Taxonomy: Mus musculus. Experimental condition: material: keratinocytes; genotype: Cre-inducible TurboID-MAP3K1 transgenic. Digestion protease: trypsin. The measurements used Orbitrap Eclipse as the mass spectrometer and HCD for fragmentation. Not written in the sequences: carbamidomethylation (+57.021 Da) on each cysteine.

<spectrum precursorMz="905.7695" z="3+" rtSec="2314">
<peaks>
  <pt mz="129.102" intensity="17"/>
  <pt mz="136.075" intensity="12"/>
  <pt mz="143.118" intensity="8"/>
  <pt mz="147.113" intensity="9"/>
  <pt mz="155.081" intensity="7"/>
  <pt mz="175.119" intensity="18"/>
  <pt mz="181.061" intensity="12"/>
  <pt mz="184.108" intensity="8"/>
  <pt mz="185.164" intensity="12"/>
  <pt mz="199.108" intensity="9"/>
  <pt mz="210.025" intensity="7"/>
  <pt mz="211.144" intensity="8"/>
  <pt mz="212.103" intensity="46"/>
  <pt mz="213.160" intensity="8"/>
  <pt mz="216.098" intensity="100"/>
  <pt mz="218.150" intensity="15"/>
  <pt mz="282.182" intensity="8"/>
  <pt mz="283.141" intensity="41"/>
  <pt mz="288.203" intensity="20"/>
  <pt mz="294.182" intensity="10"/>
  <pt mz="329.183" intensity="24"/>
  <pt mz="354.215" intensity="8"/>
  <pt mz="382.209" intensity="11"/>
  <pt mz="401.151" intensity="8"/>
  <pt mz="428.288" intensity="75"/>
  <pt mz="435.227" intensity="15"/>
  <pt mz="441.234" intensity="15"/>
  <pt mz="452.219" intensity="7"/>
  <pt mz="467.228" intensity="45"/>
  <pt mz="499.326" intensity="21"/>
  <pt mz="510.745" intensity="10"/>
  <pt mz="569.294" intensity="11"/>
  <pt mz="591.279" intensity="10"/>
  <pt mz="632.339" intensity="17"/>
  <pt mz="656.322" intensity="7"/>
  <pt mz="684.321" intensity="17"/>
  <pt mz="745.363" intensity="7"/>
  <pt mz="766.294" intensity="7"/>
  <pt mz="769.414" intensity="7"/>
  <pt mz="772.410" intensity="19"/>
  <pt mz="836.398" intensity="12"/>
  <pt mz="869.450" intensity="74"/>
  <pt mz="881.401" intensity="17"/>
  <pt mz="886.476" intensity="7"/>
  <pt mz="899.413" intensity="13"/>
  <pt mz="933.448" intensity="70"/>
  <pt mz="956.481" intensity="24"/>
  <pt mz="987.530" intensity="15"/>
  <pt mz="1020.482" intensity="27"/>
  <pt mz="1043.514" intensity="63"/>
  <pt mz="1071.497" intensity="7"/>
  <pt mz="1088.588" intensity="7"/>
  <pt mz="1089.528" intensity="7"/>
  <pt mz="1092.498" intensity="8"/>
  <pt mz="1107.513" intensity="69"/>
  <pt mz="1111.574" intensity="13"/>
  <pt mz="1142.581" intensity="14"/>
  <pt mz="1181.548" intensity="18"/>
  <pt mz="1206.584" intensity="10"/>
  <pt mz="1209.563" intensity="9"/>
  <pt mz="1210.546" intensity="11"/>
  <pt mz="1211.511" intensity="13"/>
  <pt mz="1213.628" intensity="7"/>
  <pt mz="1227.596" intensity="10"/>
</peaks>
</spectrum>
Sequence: SQLPTLEQDGGTPNAVSSPGM[Oxidation]SQELR (probable, 90%)
Modified residues: oxidation on M21
Chemical formula: C111H183N33O44S
Mass error: +1.8 ppm
Intensity explained: 59%
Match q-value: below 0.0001
Protein: Transcriptional coactivator YAP1 (Yap1, P46938)
Residues: 335-360
Residues the ladder does not order: S1-Q2, P4-E7, Q8-T12, P13-A15, G20-M21, S22-E24
Interpreted peaks: 175.119 y1+, 216.098 b2+, 283.141 internal PNA, 288.203 y2+, 329.183 b3+, 382.209 internal PNAV, 435.227 y8-CH4SO++, 441.234 internal PTLE, 467.228 y8++, 510.745 y9++, 569.294 internal PTLEQ, 632.339 y5+, 684.321 internal PTLEQD, 769.414 b7+, 836.398 y7+, 869.450 y8-CH4SO+, 933.448 y8+, 956.481 y9-CH4SO+, 1020.482 y9+, 1043.514 y10-CH4SO+, 1107.513 y10+, 1142.581 y11-CH4SO+, 1206.584 y11+, 1213.628 y12-CH4SO+, 1227.596 b12+